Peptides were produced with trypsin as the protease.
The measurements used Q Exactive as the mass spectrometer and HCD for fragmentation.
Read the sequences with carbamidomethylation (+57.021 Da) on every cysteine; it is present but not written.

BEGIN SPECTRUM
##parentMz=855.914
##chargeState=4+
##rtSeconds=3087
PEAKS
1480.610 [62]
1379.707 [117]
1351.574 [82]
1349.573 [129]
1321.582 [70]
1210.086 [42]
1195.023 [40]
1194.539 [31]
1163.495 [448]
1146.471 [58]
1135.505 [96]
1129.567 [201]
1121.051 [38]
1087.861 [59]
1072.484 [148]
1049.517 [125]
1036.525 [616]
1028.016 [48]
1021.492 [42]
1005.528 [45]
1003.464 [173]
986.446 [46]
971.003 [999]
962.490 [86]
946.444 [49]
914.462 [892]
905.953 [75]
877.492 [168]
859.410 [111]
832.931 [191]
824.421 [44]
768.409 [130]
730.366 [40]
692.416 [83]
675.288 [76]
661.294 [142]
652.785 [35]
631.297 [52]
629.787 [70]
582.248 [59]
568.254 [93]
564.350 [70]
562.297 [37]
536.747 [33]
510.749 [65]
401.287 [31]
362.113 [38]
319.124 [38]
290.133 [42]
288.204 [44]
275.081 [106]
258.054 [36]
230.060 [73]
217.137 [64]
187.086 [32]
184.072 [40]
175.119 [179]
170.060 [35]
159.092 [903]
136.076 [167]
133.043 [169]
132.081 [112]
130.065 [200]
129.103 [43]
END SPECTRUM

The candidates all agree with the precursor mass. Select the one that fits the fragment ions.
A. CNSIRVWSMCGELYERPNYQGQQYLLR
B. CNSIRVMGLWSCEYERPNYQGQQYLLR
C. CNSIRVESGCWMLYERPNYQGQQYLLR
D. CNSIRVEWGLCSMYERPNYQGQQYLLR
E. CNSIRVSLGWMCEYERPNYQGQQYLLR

Answer: C

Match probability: 0.99
Assigned peaks: y1 at 175.119, y2 at 288.204, y3 at 401.287, y4 at 564.350, y5 at 692.416, y7 at 877.492, y11 at 1379.707, y12++ at 768.409, y13++ at 832.931, y14++ at 914.462, y15++ at 971.003, y16++ at 1036.525, y17++ at 1129.567, y25+++ at 1049.517, b2 at 275.081, b3 at 362.113, b5 at 631.297, b6 at 730.366, b7 at 859.410, b8 at 946.444, b9 at 1003.464, b10 at 1163.495, b10++ at 582.248, b11 at 1349.573, b11++ at 675.288, b12 at 1480.610, y13-NH3++ at 824.421, y14-NH3++ at 905.953, y15-NH3++ at 962.490, y16-NH3++ at 1028.016, y17-NH3++ at 1121.051, b2-NH3 at 258.054, b9-NH3 at 986.446, b10-NH3 at 1146.471, a1 at 133.043, a10 at 1135.505, a11 at 1321.582, internal-LYER at 562.297, Y immonium at 136.076, W immonium at 159.092